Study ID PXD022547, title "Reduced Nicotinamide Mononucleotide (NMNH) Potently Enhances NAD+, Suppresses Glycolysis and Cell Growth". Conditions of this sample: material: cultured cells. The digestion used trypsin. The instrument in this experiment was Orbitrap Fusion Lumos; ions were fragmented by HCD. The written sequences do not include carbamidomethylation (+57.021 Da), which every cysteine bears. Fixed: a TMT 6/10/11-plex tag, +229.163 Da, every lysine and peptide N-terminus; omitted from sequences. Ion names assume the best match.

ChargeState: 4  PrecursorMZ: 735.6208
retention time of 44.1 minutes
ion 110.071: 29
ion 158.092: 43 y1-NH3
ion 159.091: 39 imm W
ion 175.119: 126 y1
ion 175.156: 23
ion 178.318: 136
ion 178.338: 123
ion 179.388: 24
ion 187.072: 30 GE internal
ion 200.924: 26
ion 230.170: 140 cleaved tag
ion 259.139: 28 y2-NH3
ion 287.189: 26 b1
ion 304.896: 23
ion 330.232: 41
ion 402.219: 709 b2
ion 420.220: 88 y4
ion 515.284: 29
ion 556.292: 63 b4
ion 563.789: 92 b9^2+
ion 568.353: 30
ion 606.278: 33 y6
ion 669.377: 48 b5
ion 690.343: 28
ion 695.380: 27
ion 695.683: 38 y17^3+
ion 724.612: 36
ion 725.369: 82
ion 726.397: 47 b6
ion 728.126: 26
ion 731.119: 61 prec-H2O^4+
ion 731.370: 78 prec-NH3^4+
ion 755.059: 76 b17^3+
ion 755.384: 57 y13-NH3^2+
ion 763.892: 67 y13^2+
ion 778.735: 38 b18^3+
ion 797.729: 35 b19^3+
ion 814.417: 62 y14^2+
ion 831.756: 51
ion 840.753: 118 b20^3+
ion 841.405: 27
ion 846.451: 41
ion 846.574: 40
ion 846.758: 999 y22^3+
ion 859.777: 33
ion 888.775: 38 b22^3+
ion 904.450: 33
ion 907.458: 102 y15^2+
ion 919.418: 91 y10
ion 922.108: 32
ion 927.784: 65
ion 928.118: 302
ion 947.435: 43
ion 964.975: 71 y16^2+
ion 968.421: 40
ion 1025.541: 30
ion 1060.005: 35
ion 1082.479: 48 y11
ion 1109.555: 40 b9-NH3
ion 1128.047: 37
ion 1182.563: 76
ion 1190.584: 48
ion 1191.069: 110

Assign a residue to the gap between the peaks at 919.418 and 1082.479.
Here the gap is 163.061, a match for tyrosine (Y) with its residue mass of 163.063.

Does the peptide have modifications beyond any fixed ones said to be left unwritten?
No.

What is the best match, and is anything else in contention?
GDPGLGERDWTSKYGQGAGEGSTR
How sure: firm